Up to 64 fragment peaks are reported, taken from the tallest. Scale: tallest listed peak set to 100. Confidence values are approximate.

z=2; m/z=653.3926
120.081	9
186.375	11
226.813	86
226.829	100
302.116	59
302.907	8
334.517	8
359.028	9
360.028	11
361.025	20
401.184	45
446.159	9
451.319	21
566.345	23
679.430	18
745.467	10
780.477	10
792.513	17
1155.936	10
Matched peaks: {"b2": 302.116, "b3": 401.184, "y1": 451.319, "y2": 566.345, "y3": 679.430, "y4": 792.513}
Proposed peptide: [+42.0106]-MQVILLDK[+304.2071]
Estimated confidence: 99%
Lower-ranked matches: none
Mods: acetylation on the N-terminus and a TMTpro tag on K8 | Elemental formula: C53[13C]7H105N11[15N]2O16S | Share of listed intensity explained: 38% | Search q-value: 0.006 | Precursor neutral mass: 1304.771 Da

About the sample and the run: Digestion was done with trypsin. MS used: Orbitrap Fusion Lumos.